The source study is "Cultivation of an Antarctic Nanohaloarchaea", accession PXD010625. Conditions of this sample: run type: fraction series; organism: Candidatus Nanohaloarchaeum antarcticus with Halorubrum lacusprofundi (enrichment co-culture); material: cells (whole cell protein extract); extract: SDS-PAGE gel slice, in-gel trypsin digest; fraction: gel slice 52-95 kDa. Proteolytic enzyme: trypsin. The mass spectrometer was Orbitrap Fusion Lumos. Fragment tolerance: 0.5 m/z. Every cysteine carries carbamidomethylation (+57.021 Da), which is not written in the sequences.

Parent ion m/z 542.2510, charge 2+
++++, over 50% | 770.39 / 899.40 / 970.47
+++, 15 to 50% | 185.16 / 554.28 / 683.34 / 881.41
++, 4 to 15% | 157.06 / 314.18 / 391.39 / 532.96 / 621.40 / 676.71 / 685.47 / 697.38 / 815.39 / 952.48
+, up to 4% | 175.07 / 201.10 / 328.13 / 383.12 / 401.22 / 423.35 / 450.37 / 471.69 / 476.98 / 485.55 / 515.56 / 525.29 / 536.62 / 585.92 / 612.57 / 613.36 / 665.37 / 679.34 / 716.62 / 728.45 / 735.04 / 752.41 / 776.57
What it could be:
1. LAESEYSER | confident, 99%
Mass error: -0.5 ppm; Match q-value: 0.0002; Neutral mass: 1082.487 Da; Residues whose order the peaks leave open: S7-E8
Peak identities: 175.07 -> y1; 391.39 -> y3; 554.28 -> y4; 683.34 -> y5; 770.39 -> y6; 899.40 -> y7; 970.47 -> y8; 185.16 -> b2; 314.18 -> b3; 401.22 -> b4; 952.48 -> y8-H2O; 157.06 -> y1-H2O or a2; 881.41 -> y7-H2O or a8